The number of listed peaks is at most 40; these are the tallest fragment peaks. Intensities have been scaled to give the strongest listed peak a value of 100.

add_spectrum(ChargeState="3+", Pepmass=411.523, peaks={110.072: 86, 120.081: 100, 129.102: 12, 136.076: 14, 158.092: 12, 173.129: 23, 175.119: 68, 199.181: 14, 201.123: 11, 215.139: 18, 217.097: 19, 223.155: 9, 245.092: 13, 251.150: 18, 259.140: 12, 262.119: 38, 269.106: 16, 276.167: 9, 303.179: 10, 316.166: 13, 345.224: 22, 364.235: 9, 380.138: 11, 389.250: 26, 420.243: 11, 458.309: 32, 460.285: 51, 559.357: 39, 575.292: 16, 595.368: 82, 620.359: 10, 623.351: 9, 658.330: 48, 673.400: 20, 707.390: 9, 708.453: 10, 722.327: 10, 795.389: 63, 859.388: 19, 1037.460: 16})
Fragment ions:
ion	m/z
y1	175.12
y4	575.29
y5	722.33
y6	859.39
y1-NH3	158.09
y5-CH4SO	658.33
y6-CH4SO	795.39
a2	215.14
H immonium	110.07
Ranked matches: {"LEMHM[Oxidation]DWVR": 0.99}
Modified residues: oxidation on M5; Calculated mass: 1231.5478 Da; Bond coverage: 4 of 8; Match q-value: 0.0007; Observed mass: 1231.547 Da

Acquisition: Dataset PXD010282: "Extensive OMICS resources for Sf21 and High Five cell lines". The study's record names Spodoptera frugiperda and Trichoplusia ni. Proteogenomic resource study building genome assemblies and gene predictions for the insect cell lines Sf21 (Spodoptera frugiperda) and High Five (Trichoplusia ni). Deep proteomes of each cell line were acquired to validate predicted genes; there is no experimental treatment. Sample details: strain: Sf21; material: cells; extract: tryptic peptides, high pH reversed-phase prefractionated; method: MaxQuant Andromeda peak list, HCD FTMS. Protease for the digest: trypsin. Fragments with a clear isotope pattern were recalculated as singly charged ions.